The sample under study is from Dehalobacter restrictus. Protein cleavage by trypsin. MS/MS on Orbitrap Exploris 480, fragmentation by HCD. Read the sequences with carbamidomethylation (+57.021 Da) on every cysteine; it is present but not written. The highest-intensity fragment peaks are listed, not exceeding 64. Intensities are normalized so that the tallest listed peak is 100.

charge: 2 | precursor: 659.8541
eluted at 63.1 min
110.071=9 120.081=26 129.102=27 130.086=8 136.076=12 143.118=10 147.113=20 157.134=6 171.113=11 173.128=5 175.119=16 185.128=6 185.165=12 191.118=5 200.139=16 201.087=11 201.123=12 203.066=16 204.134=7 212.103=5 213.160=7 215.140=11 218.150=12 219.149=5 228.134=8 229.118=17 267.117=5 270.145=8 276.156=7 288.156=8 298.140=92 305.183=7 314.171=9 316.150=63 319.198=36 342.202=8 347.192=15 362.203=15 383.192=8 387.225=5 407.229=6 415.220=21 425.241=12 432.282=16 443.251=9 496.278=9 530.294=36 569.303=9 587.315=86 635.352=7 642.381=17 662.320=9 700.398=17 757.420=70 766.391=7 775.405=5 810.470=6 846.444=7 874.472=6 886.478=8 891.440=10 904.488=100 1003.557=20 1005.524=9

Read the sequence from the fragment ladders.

The precursor at m/z 659.8541 with charge 2+ has a neutral mass of 1317.694 Da.

Beginning at water plus a proton (19.018), read the y ions from the C-terminus:
y1 147.113: +128.095 = K
y2 204.134: +57.021 = G
y3 305.183: +101.049 = T
y4 362.203: +57.020 = G
y6 530.294: +168.091 = a gap that fits A + P (order open)
y7 587.315: +57.021 = G
y8 700.398: +113.083 = L/I
y9 757.420: +57.022 = G
y10 904.488: +147.068 = F
y11 1003.557: +99.069 = V
Beyond the last y ion, up to the whole peptide (MH+): 315.14 = a stretch of undetermined residues

For the b series, read from the N-terminus and start from a proton (1.007):
b2 203.066: +202.059 = a gap that fits A + M, or D + S (order open)
b3 316.150: +113.084 = L/I
b4 415.220: +99.070 = V

Result: <gap 202.059>LVFGLG<gap 168.091>GTGK, incomplete where a mass is shown. L is written for L/I.

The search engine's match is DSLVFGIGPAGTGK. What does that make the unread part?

- DS: calculated 202.059, observed 202.059
- PA: calculated 168.090, observed 168.091
Whole peptide: calculated 1317.693 Da, measured 1317.694.

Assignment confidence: 99%
Assigned peaks: 147.113 [y1]; 204.134 [y2]; 305.183 [y3]; 362.203 [y4]; 530.294 [y6]; 587.315 [y7]; 700.398 [y8]; 757.420 [y9]; 904.488 [y10]; 1003.557 [y11]; 203.066 [b2]; 316.150 [b3]; 415.220 [b4]; 129.102 [y1-H2O]; 130.086 [y1-NH3]; 569.303 [y7-H2O]; 298.140 [b3-H2O]; 288.156 [a3]; 387.225 [a4]; 143.118 [int(GI-CO)]; 171.113 [int(GI)]; 173.128 [int(SL-CO)]; 185.165 [int(LV-CO)]; 201.123 [int(SL)]; 213.160 [int(LV)]; 228.134 [int(GIG)]; 120.081 [imm F]